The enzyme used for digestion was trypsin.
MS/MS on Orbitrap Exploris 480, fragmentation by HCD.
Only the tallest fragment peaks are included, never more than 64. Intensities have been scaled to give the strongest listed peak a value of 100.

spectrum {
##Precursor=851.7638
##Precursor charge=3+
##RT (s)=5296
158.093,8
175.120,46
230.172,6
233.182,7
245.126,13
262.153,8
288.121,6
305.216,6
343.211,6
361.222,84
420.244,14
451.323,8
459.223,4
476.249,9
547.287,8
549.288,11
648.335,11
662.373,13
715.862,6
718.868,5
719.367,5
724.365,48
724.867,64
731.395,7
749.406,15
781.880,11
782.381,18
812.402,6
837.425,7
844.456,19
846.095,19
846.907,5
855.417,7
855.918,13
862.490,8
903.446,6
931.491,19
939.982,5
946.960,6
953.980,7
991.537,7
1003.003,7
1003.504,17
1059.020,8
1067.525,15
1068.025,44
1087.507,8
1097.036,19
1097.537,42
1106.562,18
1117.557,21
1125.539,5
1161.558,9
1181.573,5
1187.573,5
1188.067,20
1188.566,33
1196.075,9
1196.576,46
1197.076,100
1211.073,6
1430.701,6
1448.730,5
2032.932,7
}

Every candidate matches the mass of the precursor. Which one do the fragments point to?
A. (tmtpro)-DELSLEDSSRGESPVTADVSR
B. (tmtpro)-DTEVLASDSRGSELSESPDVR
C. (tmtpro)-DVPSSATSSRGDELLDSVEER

A ((tmtpro)-DELSLEDSSRGESPVTADVSR). Matches (b and y ions) = 23 for A, 5 for B and 5 for C.

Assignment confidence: 99%
What each peak is: 361.222 [y(3)], 724.867 [y(14)++ isotope], 724.365 [y(14)++], 175.120 [y(1)], 1097.537 [b(18)++ isotope], 1117.557 [y(11)], 844.456 [y(8)], 931.491 [y(9)], 846.095 [parent-NH3+++], 1097.036 [b(18)++], 1106.562 [b(7)], 782.381 [y(15)++ isotope], 1003.504 [y(19)++ isotope], 749.406 [b(4)], 1067.525 [y(20)++], 420.244 [b(1)], 662.373 [b(3)], 245.126 [y(2)-NH3], 855.918 [b(13)++ isotope], 648.335 [y(6)], 549.288 [b(2)], 781.880 [y(15)++], 476.249 [y(4)], 262.153 [y(2)], 862.490 [b(5)], 1059.020 [y(20)-NH3++], 547.287 [y(5)], 158.093 [y(1)-NH3], 1003.003 [y(19)++], 991.537 [b(6)], 855.417 [b(13)++], 731.395 [b(4)-H2O], 288.121 [TAD internal], 305.216 [whole tag], 1430.701 [y(14)-NH3], 343.211 [y(3)-H2O], 846.907 [b(13)-NH3++], 1181.573 [b(20)-NH3++], 719.367 [b(10)++ isotope], 718.868 [b(10)++], 459.223 [y(4)-NH3]